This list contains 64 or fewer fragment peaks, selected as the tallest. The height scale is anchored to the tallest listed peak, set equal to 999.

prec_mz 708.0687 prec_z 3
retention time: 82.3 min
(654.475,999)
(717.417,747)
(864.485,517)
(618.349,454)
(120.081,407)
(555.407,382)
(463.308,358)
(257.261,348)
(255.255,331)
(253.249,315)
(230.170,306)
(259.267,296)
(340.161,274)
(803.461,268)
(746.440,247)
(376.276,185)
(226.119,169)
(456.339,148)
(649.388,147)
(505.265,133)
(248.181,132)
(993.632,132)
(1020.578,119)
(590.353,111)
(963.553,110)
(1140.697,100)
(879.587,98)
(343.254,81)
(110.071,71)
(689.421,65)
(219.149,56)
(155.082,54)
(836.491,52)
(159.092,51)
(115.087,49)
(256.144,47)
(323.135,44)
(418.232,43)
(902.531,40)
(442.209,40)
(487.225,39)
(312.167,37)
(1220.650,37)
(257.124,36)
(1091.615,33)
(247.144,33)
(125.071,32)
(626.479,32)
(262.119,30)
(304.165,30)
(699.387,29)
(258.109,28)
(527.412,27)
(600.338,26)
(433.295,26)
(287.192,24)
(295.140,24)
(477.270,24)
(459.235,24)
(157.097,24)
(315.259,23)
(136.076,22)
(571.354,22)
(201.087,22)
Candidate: [+229.1629]-GMSLVFVGAEVGPWSK[+229.1629]
Estimated probability: 99%
Mods: a TMT 6/10/11-plex tag on the N-terminus and a TMT 6/10/11-plex tag on K16 | Precursor mass error: +6.8 ppm | Intensity explained: 52% | Backbone bonds with an ion: 15 of 15 | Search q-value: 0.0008 | Neutral mass: 2121.184 Da | Specificity: one end was not made by the enzyme
Ions assigned: imm. F at 120.081; internal GP at 155.082; internal VG at 157.097; imm. W at 159.092; internal AE at 201.087; internal VF-CO at 219.149; cleaved tag at 230.170; internal VF at 247.144; internal GAE at 258.109; b1+ at 287.192; internal FVG at 304.165; y1+ at 376.276; b2+ at 418.232; y2+ at 463.308; a3+ at 477.270; b3+ at 505.265; a4+ at 590.353; b4-H2O+ at 600.338; b4+ at 618.349; y3+ at 649.388; a5+ at 689.421; b5+ at 717.417; y4+ at 746.440; y5+ at 803.461; a6+ at 836.491; b6+ at 864.485; y6+ at 902.531; b7+ at 963.553; b8+ at 1020.578; b9+ at 1091.615; b10+ at 1220.650

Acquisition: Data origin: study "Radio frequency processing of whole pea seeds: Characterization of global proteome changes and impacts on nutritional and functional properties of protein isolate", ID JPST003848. Sampled organism(s): Lathyrus oleraceus subsp. oleraceus. The sample: material: seed protein isolate. Digestion of the proteins employed trypsin. The measurements were made on Q Exactive.